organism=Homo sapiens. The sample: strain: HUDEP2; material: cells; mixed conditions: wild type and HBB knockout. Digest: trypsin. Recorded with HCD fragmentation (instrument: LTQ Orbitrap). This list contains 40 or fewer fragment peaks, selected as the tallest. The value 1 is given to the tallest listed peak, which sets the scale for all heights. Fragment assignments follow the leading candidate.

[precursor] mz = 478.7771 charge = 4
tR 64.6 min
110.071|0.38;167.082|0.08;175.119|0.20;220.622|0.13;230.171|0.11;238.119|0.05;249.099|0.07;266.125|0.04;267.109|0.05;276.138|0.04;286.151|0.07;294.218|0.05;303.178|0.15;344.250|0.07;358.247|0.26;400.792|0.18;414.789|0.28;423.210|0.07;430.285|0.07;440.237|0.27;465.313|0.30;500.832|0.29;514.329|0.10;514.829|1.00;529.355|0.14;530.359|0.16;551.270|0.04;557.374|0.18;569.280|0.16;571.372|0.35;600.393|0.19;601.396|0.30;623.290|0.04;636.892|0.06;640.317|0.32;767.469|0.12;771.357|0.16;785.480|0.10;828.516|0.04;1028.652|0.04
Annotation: 514.829 b5^2; 110.071 imm H; 571.372 b6^2; 640.317 y5; 414.789 b3^2; 440.237 y3; 358.247 b2^2; 175.119 y1; 771.357 y6; 569.280 y4; 303.178 y2; 220.622 y3^2; 230.171 tag ion; 286.151 y2-NH3; 423.210 y3-NH3; 249.099 internal EH-H2O; 636.892 b7^2; 294.218 b1^2; 267.109 internal EH; 266.125 internal HQ; 623.290 y5-NH3; 551.270 y4-H2O; 1028.652 b5; 276.138 y4-H2O^2
Rank 1: (tmt)-K(tmt)QLEALMAEHQR
Conf.: 99%
Close rivals: nothing close
PTMs: a TMT 6/10/11-plex tag on the N-terminus and a TMT 6/10/11-plex tag on K1 | Calculated mass: 1911.0766 Da | Explained intensity: 64% | Backbone bonds with an ion: 10 of 11 | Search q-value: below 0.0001 | Taxon: Homo sapiens | Precursor neutral mass: 1911.079 Da | Order not shown by the fragments: E4-A5